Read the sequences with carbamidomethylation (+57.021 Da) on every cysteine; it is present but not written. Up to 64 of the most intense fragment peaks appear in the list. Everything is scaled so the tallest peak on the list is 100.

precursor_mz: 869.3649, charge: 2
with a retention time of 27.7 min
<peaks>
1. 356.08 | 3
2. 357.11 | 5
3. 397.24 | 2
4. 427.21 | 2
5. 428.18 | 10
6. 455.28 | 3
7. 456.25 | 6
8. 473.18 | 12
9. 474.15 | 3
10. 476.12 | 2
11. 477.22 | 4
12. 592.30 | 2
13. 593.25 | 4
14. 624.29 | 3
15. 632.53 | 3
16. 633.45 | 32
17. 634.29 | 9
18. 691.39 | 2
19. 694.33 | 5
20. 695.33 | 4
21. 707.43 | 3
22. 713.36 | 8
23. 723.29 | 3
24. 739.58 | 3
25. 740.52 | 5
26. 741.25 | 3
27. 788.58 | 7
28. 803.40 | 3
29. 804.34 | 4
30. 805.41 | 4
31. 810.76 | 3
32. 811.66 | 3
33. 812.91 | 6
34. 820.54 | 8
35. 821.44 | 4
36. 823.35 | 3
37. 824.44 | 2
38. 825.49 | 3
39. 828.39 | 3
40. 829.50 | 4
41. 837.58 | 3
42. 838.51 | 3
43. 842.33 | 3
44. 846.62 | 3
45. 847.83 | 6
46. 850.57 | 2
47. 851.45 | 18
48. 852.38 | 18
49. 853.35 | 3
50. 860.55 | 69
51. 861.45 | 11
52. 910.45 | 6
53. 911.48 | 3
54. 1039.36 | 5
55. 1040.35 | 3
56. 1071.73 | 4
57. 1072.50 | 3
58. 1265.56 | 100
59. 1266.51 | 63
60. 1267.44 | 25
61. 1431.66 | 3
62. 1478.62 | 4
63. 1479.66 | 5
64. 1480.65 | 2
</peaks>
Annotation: 477.22 is y(4)+ | 694.33 is y(6)+ | 823.35 is y(7)+ | 910.45 is y(8)+ | 1039.36 is y(9)+ | 1265.56 is y(11)+ | 633.45 is y(11)++ | 1478.62 is y(14)+ | 473.18 is b(5)+ | 828.39 is b(8)+ | 1431.66 is b(14)+ | 356.08 is b(4)-H2O+ | 357.11 is b(4)-NH3+ | 455.28 is b(5)-H2O+ | 456.25 is b(5)-NH3+ | 860.55 is prec-H2O++ | 474.15 is b(5)+ isotope | 911.48 is y(8)+ isotope | 1040.35 is y(9)+ isotope | 1266.51 is y(11)+ isotope
Top candidate: QMGGVPEESEGCAVCK
Est. probability: 99%
Other possibilities: n/a
Theoretical neutral mass: 1736.7168 Da
Share of listed intensity explained: 60%
Bond coverage: 8 of 15
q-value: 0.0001
From protein: Profilin (CHLRE_16g664400v5, A8JFA1)
Residues: 82-97
Taxon: Chlamydomonas reinhardtii

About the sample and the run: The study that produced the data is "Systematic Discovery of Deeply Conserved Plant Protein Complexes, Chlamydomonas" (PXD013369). The origin of the sample is Chlamydomonas reinhardtii. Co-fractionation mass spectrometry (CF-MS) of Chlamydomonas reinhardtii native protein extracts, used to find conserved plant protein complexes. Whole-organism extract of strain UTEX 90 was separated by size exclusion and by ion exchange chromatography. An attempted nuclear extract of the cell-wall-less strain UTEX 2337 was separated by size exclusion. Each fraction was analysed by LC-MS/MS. Sample conditions: run type: fraction series; material: whole cells; fraction: 50. The proteins had been digested by trypsin. These are CID spectra. MS2 resolution: low (0.5 m/z tolerance).